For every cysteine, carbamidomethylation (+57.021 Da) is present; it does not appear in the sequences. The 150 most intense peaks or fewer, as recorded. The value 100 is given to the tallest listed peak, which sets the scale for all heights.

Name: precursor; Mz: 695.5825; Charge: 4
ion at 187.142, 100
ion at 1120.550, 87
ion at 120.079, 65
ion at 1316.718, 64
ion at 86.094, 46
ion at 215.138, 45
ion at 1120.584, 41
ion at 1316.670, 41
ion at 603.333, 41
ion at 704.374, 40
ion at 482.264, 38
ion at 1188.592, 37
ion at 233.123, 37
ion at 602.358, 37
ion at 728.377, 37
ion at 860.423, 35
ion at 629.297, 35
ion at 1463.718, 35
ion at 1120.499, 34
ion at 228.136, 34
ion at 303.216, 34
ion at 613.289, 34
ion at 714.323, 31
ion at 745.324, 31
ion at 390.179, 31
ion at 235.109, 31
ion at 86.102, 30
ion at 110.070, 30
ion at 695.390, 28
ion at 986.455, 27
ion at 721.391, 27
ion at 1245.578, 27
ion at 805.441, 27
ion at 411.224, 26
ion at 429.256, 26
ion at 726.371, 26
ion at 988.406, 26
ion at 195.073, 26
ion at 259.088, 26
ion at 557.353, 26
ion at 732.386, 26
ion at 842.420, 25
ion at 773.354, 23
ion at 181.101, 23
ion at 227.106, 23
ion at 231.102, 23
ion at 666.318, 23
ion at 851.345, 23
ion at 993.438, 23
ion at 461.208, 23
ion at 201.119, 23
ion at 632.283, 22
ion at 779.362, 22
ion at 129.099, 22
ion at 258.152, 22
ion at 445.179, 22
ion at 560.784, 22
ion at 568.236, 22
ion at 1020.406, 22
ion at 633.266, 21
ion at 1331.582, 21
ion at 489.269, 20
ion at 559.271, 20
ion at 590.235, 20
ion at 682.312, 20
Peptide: TLNPTFDENFHFPVPYEELADRK (confidence 90%)
Modified residues: none | Molecular formula: C128H183N31O39 | Mass error: -10.1 ppm | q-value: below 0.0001 | Source protein: Synaptotagmin-6 (SYT6, Q5T7P8) | Organism: Homo sapiens | Precursor neutral mass: 2778.301 Da
Peaks accounted for:
ion	m/z
imm L/I	86.094
imm H	110.070
imm F	120.079
a2	187.142
b2	215.138
y2	303.216
y4	489.269
y9++	560.784
y5	602.358
y12++	732.386
y7-H2O	842.420
y9	1120.550
y11	1316.670
y12	1463.718

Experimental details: Derived from Homo sapiens. The sample: strain: 201B7 induced pluripotent stem cell line (passage 32); material: cell lysate tryptic digest. For digestion, trypsin was used. Spectrometer: TripleTOF 5600.